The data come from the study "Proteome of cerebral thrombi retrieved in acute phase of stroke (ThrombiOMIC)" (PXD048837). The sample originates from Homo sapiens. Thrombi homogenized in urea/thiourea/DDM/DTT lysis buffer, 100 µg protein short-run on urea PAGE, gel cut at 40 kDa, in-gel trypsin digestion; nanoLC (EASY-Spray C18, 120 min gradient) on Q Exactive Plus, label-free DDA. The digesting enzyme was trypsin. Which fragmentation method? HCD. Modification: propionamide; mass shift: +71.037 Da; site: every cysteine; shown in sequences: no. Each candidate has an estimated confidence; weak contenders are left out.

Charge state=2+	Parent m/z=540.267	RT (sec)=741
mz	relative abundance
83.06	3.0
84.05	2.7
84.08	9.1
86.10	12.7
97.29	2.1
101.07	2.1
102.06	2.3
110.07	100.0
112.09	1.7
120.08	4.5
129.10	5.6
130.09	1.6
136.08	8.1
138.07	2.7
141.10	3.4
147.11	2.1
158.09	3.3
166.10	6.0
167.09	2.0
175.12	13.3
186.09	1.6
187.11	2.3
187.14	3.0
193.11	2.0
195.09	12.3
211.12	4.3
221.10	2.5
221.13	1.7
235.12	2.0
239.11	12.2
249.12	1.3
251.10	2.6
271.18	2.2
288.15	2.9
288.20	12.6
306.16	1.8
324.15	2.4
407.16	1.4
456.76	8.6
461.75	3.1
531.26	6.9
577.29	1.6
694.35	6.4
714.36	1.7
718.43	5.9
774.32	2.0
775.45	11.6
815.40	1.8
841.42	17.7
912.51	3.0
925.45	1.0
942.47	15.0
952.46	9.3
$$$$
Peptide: HTFYNELR, secure, 99%
Elemental formula: C49H70N14O14; Monoisotopic mass: 1078.5196 Da; Intensity explained: 66%; Bonds covered: 5 of 7; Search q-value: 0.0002
Identified fragments: 84.05 (immonium E-H2O), 86.10 (immonium L/I), 102.06 (immonium E), 110.07 (immonium H), 112.09 (immonium R-NH3), 120.08 (immonium F), 136.08 (immonium Y), 158.09 (y1-NH3), 175.12 (y1), 211.12 (a2), 221.10 (b2-H2O), 221.13 (int(TF-CO)), 239.11 (b2), 249.12 (int(TF)), 271.18 (y2-NH3), 288.20 (y2), 407.16 (int(YNE)), 531.26 (prec-H2O++), 694.35 (y5), 774.32 (b6-H2O), 841.42 (y6), 925.45 (y7-NH3), 942.47 (y7)